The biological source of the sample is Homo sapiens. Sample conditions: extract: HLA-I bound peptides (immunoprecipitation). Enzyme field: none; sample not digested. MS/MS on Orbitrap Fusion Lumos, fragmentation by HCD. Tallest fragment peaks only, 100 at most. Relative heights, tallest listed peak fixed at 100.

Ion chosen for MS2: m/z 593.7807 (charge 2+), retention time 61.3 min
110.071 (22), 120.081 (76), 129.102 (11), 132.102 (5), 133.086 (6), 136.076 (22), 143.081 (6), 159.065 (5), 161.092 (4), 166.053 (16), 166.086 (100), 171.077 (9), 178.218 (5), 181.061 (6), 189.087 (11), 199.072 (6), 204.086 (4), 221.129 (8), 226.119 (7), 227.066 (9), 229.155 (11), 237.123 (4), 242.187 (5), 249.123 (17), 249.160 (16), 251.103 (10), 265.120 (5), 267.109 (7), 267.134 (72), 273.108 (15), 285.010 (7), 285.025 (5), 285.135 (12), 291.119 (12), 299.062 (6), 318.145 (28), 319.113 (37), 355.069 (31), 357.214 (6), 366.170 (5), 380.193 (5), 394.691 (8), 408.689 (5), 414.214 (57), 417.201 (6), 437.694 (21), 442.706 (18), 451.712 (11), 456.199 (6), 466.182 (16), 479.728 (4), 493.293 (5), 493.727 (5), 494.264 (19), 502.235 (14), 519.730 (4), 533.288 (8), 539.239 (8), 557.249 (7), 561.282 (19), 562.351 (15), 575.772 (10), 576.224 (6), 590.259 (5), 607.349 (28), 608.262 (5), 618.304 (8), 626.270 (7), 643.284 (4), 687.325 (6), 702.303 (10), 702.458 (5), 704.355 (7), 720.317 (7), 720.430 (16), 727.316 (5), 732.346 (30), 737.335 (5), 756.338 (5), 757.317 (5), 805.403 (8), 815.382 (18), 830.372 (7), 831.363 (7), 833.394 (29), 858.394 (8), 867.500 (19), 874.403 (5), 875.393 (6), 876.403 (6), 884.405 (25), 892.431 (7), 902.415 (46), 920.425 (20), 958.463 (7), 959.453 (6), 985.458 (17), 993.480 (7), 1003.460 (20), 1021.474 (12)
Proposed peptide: IYHFGNTSTF
Match confidence: 99%
Elemental formula: C56H75N13O16
Precursor error: +1.2 ppm
Bond coverage: 7 of 9
Protein: Alcohol dehydrogenase 6 (ADH6, P28332)
Position in protein: 138-147
Species: Homo sapiens
Order not fixed by the main ion series: I1-H3
What each peak is: immonium H (110.071), immonium F (120.081), immonium Y (136.076), TS-CO internal (161.092), y1 (166.086), TS-H2O internal (171.077), TS internal (189.087), y2-H2O (249.123), a2 (249.160), y2 (267.134), HF internal (285.135), b7-NH3²⁺ (408.689), b3 (414.214), b7²⁺ (417.201), b8-H2O²⁺ (451.712), HFGN internal (456.199), b9-H2O²⁺ (502.235), a4 (533.288), b4 (561.282), y6-H2O (608.262), b5 (618.304), a6 (704.355), b6 (732.346), a7 (805.403), b7-H2O (815.382), b7 (833.394), a8 (892.431), b8-H2O (902.415), b8 (920.425), a9 (993.480), b9-H2O (1003.460), b9 (1021.474)